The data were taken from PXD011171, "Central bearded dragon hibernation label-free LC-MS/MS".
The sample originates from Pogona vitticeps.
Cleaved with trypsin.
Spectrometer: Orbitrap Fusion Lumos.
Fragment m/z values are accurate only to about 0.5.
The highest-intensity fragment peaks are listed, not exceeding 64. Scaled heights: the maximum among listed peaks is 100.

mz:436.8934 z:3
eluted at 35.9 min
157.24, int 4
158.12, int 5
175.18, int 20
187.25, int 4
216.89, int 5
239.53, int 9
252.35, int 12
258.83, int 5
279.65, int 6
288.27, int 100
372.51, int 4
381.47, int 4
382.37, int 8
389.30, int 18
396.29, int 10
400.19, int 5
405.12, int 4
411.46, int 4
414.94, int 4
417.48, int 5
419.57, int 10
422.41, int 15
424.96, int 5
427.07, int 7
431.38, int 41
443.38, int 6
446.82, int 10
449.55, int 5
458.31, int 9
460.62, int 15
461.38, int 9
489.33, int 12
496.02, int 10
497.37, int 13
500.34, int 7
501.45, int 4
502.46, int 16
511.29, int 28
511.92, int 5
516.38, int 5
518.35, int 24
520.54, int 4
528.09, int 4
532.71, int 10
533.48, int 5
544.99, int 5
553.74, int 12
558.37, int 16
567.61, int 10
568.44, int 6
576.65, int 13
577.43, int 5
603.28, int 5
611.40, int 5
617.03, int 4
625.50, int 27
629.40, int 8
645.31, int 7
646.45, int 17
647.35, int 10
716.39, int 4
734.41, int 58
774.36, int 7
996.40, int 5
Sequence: RRFDSEETLR
How sure: 0.99
Monoisotopic mass: 1307.6582 Da; Mass error: +0.1 ppm; Cleavages seen: 6 of 9; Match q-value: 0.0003; Protein: Alpha-internexin-like (LOC110079824, A0ABM5GL14); Protein positions: 175-184; Neutral mass: 1307.658 Da; Residues whose order the peaks leave open: R2-D4, S5-E6
Fragment ions: {"y1-17": 158.12, "y1": 175.18, "y2": 288.27, "y3": 389.30, "b6^2": 396.29, "prec-18^3": 431.38, "b3-17": 443.38, "b7^2": 460.62, "y4-18": 500.34, "b8-18^2": 502.46, "b8^2": 511.29, "y4": 518.35, "b4-17": 558.37, "y9^2": 576.65, "y5-18": 629.40, "b5-17": 645.31, "y6-18": 716.39, "y6": 734.41, "b6-17": 774.36}